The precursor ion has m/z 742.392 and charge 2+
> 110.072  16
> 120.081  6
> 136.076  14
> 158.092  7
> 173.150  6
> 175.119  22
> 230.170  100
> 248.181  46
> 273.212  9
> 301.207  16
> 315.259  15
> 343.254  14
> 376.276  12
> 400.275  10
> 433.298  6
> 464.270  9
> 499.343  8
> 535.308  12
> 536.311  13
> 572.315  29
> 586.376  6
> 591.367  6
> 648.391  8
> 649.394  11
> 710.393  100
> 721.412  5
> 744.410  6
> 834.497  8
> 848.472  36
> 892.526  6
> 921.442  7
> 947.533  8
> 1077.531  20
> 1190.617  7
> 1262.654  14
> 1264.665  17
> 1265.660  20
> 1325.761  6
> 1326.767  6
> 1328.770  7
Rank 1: [TMT6plex]-IGVSFDVQSM[Oxidation]R [confident]
Modified residues: a TMT 6/10/11-plex tag on the N-terminus and oxidation on M10
Molecular formula: C61[13C]4H107N16[15N]O20S
Theoretical neutral mass: 1482.7704 Da
Matched intensity: 58%
Source protein: FAD-dependent thymidylate synthase (Synpcc7942_1044, Q31PE5)
Location: 89-99
Observed mass: 1482.769 Da
Explained peaks: 175.12 is y1 | 343.25 is b1 | 400.28 is b2 | 499.34 is b3 | 586.38 is b4 | 848.47 is b6 | 947.53 is b7 | 158.09 is y1-NH3 | 572.32 is y5-CH4SO | 921.44 is y8-CH4SO | 1077.53 is y10-CH4SO | 315.26 is a1 | 710.39 is parent-CH4SO++ | 120.08 is immonium F | 230.17 is whole tag

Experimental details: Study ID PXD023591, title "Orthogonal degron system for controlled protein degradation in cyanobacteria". This one is from Synechococcus elongatus PCC 7942 = FACHB-805. Acetone precipitation, TFE-assisted reduction/alkylation, trypsin/LysC digestion, C18 StageTip cleanup, TMT labelling and pooling; nanoLC C18 125-min gradient on Q Exactive HF-X, top-15 HCD DDA. Sample conditions: strain: PCC 7942; method: TMT labelling, nanoLC-MS/MS Q Exactive HF-X, HCD DDA; mixed conditions: uninduced, 2 h induced, 4 h induced degron system (3 replicates each). Digestion: trypsin.